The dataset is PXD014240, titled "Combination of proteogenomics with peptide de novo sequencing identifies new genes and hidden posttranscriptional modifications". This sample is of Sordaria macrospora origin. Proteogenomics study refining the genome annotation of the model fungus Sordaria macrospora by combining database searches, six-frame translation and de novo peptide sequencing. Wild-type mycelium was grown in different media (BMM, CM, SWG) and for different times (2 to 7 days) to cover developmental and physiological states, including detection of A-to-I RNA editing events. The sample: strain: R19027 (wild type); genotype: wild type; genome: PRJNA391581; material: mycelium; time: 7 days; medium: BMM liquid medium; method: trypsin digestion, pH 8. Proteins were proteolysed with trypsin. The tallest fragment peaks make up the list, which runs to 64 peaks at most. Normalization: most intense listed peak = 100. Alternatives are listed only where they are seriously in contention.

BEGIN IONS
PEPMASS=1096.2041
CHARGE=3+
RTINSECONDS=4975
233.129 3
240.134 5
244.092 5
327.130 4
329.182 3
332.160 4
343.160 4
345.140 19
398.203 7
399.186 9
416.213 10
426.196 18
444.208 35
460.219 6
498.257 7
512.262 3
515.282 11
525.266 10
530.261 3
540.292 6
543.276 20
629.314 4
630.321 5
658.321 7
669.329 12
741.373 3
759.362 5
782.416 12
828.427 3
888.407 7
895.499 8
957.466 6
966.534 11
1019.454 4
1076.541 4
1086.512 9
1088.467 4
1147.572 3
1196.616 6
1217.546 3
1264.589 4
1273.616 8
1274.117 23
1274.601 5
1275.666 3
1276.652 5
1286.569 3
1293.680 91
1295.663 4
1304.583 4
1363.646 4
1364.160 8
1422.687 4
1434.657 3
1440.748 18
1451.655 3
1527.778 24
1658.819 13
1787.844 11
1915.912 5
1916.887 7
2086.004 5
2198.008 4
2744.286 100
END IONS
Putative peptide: VTGADVPTPYAQGLEEMSFPTEALIENHAAK (prob. 99%)
PTMs: none
Calculated mass: 3285.5864 Da
Precursor error: +1.3 ppm
Intensity explained: 67%
From protein: Pyruvate dehydrogenase E1 component subunit beta (SMACR_01215, A0A8S8ZN94)
Position in protein: 344-374
Organism: Sordaria macrospora
Explained peaks:
b3-H2O	240.134
EN internal	244.092
b4	329.182
PYA internal	332.160
GADV internal	343.160
TGAD internal	345.140
PTEA internal	399.186
a5	416.213
b5-H2O	426.196
b5	444.208
PYAQ internal	460.219
a6	515.282
b6-H2O	525.266
PTPYA internal	530.261
y5	540.292
b6	543.276
PYAQGL internal	630.321
PTPYAQ internal	658.321
y6	669.329
b8	741.373
y7	782.416
y8	895.499
y9	966.534
y11	1196.616
y23^2	1273.616
y23^2 13C	1274.117
y12-H2O	1275.666
y12-NH3	1276.652
y12	1293.680
y25-H2O^2	1363.646
y25-NH3^2	1364.160
y13	1440.748
y14	1527.778
y15	1658.819
y16	1787.844
y17	1916.887